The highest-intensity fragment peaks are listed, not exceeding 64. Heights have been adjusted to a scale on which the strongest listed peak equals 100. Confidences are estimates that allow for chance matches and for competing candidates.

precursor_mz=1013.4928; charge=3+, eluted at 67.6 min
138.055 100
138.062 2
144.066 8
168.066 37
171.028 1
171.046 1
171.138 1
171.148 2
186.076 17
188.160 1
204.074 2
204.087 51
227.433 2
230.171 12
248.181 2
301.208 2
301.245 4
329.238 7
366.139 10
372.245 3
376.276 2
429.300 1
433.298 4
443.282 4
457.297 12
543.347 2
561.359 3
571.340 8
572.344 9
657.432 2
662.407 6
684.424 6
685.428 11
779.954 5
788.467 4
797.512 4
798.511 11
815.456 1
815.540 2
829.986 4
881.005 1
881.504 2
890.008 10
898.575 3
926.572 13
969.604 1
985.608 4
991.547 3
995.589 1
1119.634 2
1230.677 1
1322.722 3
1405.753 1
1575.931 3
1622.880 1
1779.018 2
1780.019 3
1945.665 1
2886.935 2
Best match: (tmt)-VQPFN(HexNAc4Hex4)VTQGK(tmt) isolated at M+2
Assignment confidence: 90%
Molecular formula: C122[13C]8H212N20[15N]2O59 | Calculated monoisotopic mass: 3035.4474 Da | Protein match: Lysosome-associated membrane glycoprotein 2 (LAMP2, P13473) | Position in protein: 352-361 | Residues whose order the peaks leave open: P3-N5
Peak assignments: 138.06 ox HexNAc fragment, 144.07 ox HexNAc fragment, 168.07 ox HexNAc-2H2O, 186.08 ox HexNAc-H2O, 204.09 ox HexNAc, 230.17 cleaved tag, 301.25 a1, 329.24 b1, 366.14 ox HexHexNAc, 376.28 y1, 429.30 a2, 433.30 y2, 457.30 b2, 543.35 y3-H2O, 561.36 y3, 662.41 y4, 788.47 Y0 2+, 815.46 b5, 890.01 Y1 2+, 991.55 Y2 2+, 1119.63 y8, 1230.68 y9-NH3, 1575.93 Y0, 1779.02 Y1, 1780.02 Y1 M+1

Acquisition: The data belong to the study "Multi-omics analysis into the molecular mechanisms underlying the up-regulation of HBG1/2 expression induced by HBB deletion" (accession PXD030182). This sample is of Homo sapiens origin. Conditions of this sample: strain: HUDEP2; material: cells; mixed conditions: wild type and HBB knockout. The proteins had been digested by trypsin. The fragmentation method was HCD, and the measurements were made on LTQ Orbitrap.